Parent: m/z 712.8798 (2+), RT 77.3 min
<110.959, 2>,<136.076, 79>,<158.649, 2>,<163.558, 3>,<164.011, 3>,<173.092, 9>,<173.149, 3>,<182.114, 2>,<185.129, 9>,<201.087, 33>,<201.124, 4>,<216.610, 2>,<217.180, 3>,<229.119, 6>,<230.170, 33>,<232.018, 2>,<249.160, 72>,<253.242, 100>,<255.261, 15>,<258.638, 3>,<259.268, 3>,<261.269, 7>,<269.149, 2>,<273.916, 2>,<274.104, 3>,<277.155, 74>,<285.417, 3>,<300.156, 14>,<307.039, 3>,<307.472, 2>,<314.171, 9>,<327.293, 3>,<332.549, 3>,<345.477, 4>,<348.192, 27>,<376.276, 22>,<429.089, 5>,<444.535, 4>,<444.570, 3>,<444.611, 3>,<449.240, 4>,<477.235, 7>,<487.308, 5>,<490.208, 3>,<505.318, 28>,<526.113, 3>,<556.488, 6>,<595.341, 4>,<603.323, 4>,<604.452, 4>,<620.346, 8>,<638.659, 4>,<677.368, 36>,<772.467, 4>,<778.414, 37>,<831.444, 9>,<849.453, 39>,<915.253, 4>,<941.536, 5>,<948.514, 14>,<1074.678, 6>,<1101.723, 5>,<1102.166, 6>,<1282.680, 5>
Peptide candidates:
1. YLAEVATGEDK[TMT6plex] 55%
2. YLAEVATGDEK[TMT6plex] 45%
Assignments under the best match: imm(Y) = 136.076 | int AT = 173.092 | int LA = 185.129 | int AE = 201.087 | int EV-CO = 201.124 | int EV = 229.119 | tag ion = 230.170 | a2+ = 249.160 | b2+ = 277.155 | int AEV = 300.156 | int LAE = 314.171 | b3+ = 348.192 | y1+ = 376.276 | a4+ = 449.240 | b4+ = 477.235 | y3-NH3+ = 603.323 | y3+ = 620.346 | y4+ = 677.368 | y5+ = 778.414 | y6-H2O+ = 831.444 | y6+ = 849.453 | y7+ = 948.514

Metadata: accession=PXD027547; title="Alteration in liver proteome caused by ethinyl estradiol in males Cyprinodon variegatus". The material is from Cyprinodon variegatus. Sample conditions: run type: fraction series; material: liver; sex: male; TMT mix: 5 ethinyl estradiol 100 ng/L pools and 5 solvent control (DMSO) pools; time: 7 days exposure. The digestion used trypsin. The experiment used LTQ Orbitrap Elite as its mass spectrometer.